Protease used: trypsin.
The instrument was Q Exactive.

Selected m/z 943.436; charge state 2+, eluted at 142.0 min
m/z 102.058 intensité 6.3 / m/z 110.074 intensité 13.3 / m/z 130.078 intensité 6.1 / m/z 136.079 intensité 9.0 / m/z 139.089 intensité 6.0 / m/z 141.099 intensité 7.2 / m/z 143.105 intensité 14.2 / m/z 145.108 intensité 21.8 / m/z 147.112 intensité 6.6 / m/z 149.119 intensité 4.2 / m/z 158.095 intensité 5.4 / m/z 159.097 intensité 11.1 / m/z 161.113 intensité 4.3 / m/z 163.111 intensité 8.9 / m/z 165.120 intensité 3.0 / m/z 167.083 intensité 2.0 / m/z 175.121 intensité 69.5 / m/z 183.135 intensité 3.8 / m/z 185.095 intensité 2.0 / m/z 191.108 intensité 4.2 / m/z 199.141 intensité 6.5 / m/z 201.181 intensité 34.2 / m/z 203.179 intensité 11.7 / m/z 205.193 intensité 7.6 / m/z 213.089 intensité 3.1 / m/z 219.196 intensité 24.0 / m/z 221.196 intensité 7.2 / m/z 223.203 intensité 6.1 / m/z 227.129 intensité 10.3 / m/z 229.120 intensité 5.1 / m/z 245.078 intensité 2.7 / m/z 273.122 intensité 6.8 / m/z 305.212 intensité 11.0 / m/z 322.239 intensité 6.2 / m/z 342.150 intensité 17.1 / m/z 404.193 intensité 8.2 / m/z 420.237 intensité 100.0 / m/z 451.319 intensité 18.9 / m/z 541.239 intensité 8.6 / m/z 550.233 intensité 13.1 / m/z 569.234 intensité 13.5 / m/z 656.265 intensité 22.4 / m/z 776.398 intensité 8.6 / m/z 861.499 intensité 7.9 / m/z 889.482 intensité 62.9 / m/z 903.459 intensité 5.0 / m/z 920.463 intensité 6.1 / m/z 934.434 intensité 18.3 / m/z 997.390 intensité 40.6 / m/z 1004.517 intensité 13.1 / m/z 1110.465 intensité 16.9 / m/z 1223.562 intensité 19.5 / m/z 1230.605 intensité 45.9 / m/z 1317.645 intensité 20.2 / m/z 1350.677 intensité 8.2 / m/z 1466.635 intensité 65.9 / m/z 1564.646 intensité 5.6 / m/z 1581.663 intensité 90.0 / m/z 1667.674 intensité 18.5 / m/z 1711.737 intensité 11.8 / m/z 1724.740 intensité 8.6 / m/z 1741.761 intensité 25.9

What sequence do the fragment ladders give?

Converting the precursor at m/z 943.436 (2+) to neutral mass gives 1884.857 Da.

The y series is read from the C-terminus and starts from water plus a proton (19.018):
y1 175.121: +156.103 = R
y ion 550.233: +375.112 = a gap that this step does not resolve
y ion 776.398: +226.165 = perhaps L/I + L/I
y ion 889.482: +113.084 = L/I
y ion 1004.517: +115.035 = D
y ion 1230.605: +226.088 = a mass that would fit E + P
y ion 1317.645: +87.040 = S
y ion 1466.635: +148.990 = C(+45.99)
The last y ion falls 419.23 short of MH+, which corresponds to D with the terminal +304.21

b series, read from the N-terminus, beginning at a proton (1.007):
b1 420.237: +419.230 = D with the terminal +304.21
b2 569.234: +148.997 = C(+45.99)
b3 656.265: +87.031 = S
b ion 997.390: +341.125 = a gap that this step does not resolve
b ion 1110.465: +113.075 = L/I
b ion 1223.562: +113.097 = L/I
b ion 1711.737: +488.175 = a gap that this step does not resolve
Gap from the last b ion to MH+ - H2O: 156.12 = R

From b 1223.562, y 550.233 and the neutral mass: 113.08 = L/I

The steps fix [iTRAQ8plex]-DC[Methylthio]S[226.088]DLLL[375.112]R, where a mass stands for residues that they leave open. Leu and Ile weigh the same, so both are written L.

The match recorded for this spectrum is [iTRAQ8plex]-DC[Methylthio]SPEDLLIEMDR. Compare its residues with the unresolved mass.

- PE: calculated 226.095, observed 226.088
- EMD: calculated 375.110, observed 375.112
Peptide mass: 1884.857 Da (calculated).

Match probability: 99%
Fragment assignments: 420.237: b(1); 175.121: y(1); 1466.635: y(12); 889.482: y(7); 1230.605: y(10); 997.390: b(6); 656.265: b(3); 1317.645: y(11); 1223.562: b(8); 934.434: prec-H2O++; 1110.465: b(7); 569.234: b(2); 550.233: y(4); 1004.517: y(8); 1711.737: b(12); 305.212: tag ion; 541.239: a(2); 776.398: y(6); 273.122: y(2)-NH3; 158.095: y(1)-NH3; 229.120: int DL; 245.078: int ED